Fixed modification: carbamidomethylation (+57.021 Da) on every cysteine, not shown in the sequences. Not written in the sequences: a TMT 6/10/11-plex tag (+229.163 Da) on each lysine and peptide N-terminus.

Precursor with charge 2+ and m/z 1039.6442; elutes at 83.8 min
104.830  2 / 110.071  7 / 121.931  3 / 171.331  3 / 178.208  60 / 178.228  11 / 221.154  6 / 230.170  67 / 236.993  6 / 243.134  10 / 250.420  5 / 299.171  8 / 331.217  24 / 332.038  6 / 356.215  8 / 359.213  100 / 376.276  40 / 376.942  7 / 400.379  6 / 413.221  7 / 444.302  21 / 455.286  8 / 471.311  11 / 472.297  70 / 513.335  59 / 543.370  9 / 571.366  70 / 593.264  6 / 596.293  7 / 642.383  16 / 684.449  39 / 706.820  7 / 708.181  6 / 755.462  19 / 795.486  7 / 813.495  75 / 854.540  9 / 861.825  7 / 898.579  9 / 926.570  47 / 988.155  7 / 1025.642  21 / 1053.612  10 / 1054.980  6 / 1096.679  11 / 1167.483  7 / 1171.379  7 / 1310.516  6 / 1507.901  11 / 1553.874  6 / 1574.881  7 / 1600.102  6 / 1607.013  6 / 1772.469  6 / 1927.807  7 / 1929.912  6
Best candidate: EIVLELVAQVLEHK (confidence 90%)
PTMs: only the fixed ones
Molecular formula: C90[13C]8H166N20[15N]2O26
Explained intensity: 76%
Backbone bonds with an ion: 13 of 13
Source protein: Calsequestrin-2 (Casq2, O09161)
Residues: 74-87
Organism: Mus musculus
Observed mass: 2077.274 Da
Assignments:
* 376.276 = y1
* 513.335 = y2
* 642.383 = y3
* 755.462 = y4
* 854.540 = y5
* 1053.612 = y7
* 1507.901 = y11
* 359.213 = b1
* 472.297 = b2
* 571.366 = b3
* 684.449 = b4
* 813.495 = b5
* 926.570 = b6
* 1025.642 = b7
* 1096.679 = b8
* 795.486 = b5-H2O
* 331.217 = a1
* 444.302 = a2
* 543.370 = a3
* 898.579 = a6
* 243.134 = internal LE
* 299.171 = internal VAQ
* 356.215 = internal LEL
* 455.286 = internal IVLE
* 110.071 = immonium H
* 230.170 = whole tag

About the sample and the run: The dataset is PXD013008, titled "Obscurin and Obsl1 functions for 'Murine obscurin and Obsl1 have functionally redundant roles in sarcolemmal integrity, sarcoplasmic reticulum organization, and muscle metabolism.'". Origin (species): Mus musculus. Recorded for this sample: run type: fraction series; material: soleus muscle. Protease for the digest: trypsin. Which instrument and fragmentation? LTQ Orbitrap Elite and HCD.